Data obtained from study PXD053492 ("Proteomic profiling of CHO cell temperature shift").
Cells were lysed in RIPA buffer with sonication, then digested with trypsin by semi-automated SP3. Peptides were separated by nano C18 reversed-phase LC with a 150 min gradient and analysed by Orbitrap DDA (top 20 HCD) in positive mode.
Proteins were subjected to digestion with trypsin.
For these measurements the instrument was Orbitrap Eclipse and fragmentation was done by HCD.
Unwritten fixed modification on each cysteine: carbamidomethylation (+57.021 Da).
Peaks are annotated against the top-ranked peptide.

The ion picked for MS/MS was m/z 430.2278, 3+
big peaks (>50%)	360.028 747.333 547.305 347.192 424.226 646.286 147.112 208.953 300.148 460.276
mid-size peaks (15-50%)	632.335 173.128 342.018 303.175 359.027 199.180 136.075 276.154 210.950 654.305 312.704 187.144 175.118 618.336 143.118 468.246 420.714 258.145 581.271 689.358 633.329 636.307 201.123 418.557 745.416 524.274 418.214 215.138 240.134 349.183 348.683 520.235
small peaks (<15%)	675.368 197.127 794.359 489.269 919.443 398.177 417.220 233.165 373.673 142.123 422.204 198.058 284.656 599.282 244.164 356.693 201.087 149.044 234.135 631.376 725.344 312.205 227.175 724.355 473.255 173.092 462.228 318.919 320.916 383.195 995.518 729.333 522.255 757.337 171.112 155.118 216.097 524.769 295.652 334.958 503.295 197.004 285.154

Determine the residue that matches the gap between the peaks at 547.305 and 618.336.
The spacing comes out at 71.031. That corresponds to alanine (A), residue mass 71.037.

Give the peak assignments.
y1 +K = 147.11, y2 +E = 276.15, y3 +A = 347.19, y4 +L = 460.28, y5 +S = 547.31, y6 +A = 618.34, y7 +G = 675.37, y9 +DE = 919.44, y10^2+ +K = 524.27, y2-18 = 258.15, b4-17 = 468.25, b4-18^2+ = 234.14, b6-17 = 654.31, b7-18 = 724.36, b7-17 = 725.34, b10-18 = 995.52, parent-18^3+ = 424.23, int(GAS) = 216.10

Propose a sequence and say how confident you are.
QLKDEGASLAEK (0.99)

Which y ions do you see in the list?
y1, y2, y3, y4, y5, y6, y7, y9 and y10.

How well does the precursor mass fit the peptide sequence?
Referenced to the computed m/z of 430.2296, the error is -4.2 ppm.

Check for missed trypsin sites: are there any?
The enzyme failed to cut after K3, giving a count of 1.

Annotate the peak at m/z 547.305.
You are looking at y5 at m/z 547.305, which corresponds to the last 5 residues (SLAEK), charge 1+.